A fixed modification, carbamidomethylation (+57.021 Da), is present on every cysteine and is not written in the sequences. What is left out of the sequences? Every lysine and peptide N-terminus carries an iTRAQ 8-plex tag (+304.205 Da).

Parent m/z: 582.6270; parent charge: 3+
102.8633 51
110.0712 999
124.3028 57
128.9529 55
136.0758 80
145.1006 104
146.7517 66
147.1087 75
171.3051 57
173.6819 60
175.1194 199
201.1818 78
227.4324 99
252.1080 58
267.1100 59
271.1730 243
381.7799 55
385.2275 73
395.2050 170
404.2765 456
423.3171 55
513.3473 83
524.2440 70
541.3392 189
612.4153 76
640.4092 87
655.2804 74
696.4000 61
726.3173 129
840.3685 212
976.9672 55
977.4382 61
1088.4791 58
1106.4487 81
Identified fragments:
- 175.1194: y1
- 395.2050: y3
- 524.2440: y4
- 655.2804: y5
- 726.3173: y6
- 840.3685: y7
- 977.4382: y8
- 1106.4487: y9
- 404.2765: b1
- 541.3392: b2
- 271.1730: b2(2+)
- 640.4092: b3
- 385.2275: b4(2+)
- 1088.4791: y9-H2O
- 513.3473: a2
- 612.4153: a3
- 252.1080: internal-HN
- 267.1100: internal-EH
- 110.0712: imm. H
- 136.0758: imm. Y
Possible identities:
* VHVEHNAMEGYR	very strong
Mods: only the fixed ones | Error: -1.7 ppm | Intensity explained: 79% | Bond coverage: 10 of 11 | Residues whose order the peaks leave open: G10-Y11

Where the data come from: Organism: Capra hircus. Sample conditions: strain: Anhui white goat; material: ovary; itraq mix: prepubertal and pubertal ovaries. Proteins were subjected to digestion with trypsin. Run on Q Exactive HF.